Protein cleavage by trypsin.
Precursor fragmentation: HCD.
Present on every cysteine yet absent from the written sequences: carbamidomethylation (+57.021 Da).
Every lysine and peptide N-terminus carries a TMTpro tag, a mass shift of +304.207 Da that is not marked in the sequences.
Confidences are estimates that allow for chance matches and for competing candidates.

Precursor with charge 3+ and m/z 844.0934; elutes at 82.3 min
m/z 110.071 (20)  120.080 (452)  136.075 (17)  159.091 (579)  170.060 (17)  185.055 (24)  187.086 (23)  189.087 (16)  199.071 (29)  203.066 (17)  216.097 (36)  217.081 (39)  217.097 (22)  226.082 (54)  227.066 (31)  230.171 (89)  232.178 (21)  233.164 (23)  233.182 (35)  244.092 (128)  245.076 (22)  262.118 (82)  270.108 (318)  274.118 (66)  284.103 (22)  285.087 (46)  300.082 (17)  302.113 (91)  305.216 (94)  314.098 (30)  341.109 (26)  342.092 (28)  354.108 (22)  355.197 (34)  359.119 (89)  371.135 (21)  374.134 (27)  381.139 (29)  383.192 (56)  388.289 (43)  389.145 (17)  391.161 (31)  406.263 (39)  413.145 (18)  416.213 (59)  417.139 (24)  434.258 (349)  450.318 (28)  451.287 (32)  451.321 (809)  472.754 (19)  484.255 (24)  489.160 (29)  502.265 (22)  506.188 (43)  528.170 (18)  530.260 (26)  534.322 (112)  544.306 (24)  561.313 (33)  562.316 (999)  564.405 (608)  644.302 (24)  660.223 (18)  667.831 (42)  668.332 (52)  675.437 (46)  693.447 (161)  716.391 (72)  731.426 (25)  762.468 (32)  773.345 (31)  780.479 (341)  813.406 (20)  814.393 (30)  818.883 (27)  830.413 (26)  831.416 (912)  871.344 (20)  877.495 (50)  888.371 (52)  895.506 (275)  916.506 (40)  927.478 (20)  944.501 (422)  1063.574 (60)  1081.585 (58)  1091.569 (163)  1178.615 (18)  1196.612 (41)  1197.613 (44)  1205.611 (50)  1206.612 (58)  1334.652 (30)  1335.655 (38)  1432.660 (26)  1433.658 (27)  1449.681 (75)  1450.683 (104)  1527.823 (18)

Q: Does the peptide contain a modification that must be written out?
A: No.

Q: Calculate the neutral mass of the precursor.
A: By the relation M = (m/z − 1.00728) × 3, M is 2529.258 Da.

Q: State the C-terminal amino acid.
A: Lysine (K)

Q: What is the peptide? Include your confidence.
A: EQPGDLFNEDWDSELK (prob. 99%)

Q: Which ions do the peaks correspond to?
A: 120.080 immonium F; 159.091 immonium W; 185.055 int. DS-H2O; 189.087 int. SE-CO; 199.071 int. SE-H2O; 203.066 int. DS; 216.097 int. NE-CO; 217.081 int. SE; 226.082 int. NE-H2O; 227.066 int. ED-H2O; 244.092 int. NE; 245.076 int. ED; 262.118 int. FN; 270.108 int. PGD; 274.118 int. DW-CO; 302.113 int. DW; 305.216 intact tag; 341.109 int. NED-H2O; 359.119 int. NED; 371.135 int. WDS-H2O; 383.192 int. PGDL; 389.145 int. WDS; 391.161 int. FNE; 406.263 a1; 417.139 int. DWD; 434.258 b1; 451.321 y1; 506.188 int. FNED; 530.260 int. PGDLF; 534.322 a2; 544.306 b2-H2O; 562.316 b2; 564.405 y2; 644.302 int. PGDLFN; 675.437 y3-H2O; 693.447 y3; 716.391 b4; 762.468 y4-H2O; 780.479 y4; 813.406 b5-H2O; 814.393 b5-NH3; 831.416 b5; 877.495 y5-H2O; 895.506 y5; 916.506 a6; 927.478 b6-NH3; 944.501 b6; 1063.574 y6-H2O; 1081.585 y6; 1091.569 b7; 1196.612 y7; 1197.613 y7+i; 1205.611 b8; 1206.612 b8+i; 1334.652 b9; 1335.655 b9+i; 1432.660 b10-NH3; 1433.658 b10-NH3+i; 1449.681 b10; 1450.683 b10+i

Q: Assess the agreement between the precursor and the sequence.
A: Theoretical m/z = 844.0913, thus error = +2.5 ppm.

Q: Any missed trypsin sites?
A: No missed cleavages.

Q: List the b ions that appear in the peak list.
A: b1, b2, b4, b5, b6, b7, b8, b9 and b10.